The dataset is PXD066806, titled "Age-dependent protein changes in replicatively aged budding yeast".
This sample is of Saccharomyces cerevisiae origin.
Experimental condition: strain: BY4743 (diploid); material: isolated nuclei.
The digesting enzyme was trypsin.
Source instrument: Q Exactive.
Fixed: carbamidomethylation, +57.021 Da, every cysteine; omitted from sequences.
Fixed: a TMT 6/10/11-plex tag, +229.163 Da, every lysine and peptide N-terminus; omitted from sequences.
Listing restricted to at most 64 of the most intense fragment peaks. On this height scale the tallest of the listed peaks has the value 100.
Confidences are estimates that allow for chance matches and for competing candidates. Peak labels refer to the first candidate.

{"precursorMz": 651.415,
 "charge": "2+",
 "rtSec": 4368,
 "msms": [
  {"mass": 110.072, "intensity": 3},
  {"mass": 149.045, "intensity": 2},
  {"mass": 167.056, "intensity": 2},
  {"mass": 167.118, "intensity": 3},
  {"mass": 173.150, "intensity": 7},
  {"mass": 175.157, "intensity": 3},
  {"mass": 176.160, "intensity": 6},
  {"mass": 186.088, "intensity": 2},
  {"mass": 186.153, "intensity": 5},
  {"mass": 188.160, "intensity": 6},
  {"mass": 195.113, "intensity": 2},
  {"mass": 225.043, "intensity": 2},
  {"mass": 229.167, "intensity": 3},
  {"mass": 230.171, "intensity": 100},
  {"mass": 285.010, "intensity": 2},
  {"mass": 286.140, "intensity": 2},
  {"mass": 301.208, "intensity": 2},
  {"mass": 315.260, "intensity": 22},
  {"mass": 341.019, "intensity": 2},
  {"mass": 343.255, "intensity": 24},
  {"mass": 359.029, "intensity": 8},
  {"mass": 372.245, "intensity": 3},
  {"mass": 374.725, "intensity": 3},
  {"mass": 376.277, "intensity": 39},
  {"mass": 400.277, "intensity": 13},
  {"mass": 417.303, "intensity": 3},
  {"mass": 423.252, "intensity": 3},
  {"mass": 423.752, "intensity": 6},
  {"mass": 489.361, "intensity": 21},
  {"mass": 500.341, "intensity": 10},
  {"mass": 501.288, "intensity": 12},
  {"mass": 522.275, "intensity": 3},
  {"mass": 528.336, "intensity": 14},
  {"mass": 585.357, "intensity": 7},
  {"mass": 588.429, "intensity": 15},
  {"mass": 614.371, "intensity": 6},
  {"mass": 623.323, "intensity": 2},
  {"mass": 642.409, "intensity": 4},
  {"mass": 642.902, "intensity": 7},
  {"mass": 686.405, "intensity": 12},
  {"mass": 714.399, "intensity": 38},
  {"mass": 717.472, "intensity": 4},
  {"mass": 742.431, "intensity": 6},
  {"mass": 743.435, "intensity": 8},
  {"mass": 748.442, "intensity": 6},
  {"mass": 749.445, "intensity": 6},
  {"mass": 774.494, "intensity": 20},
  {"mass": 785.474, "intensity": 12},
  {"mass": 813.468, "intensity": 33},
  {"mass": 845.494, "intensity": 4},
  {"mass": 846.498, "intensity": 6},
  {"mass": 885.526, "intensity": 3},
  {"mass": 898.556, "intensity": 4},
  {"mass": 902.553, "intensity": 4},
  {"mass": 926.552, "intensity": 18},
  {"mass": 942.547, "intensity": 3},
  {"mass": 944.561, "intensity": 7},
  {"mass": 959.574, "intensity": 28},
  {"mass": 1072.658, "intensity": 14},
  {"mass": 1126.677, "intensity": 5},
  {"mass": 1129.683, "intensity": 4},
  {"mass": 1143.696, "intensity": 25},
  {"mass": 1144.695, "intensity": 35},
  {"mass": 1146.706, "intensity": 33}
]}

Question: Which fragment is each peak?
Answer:
y1 +K	376.28
y2 +I	489.36
y3 +V	588.43
y4 +E	717.47
y5 +G	774.49
y6 +Q	902.55
y7 +G	959.57
b1 +L	343.26
b2 +G	400.28
b3 +Q	528.34
b4 +G	585.36
b5 +E	714.40
b6 +V	813.47
b7 +I	926.55
y6-17	885.53
y7-17	942.55
a1	315.26
a3	500.34
a5	686.41
a6	785.47
a7	898.56
parent-18^2	642.41
parent-17^2	642.90
internal GQ	186.09
internal GEV	286.14
cleaved tag	230.17

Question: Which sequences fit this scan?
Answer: LGQGEVIK
Match confidence: 99%
Lower-ranked matches: none

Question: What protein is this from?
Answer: FK506-binding protein 4 (FPR4, Q06205), residues 336 to 343.

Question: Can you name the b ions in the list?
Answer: b1, b2, b3, b4, b5, b6 and b7.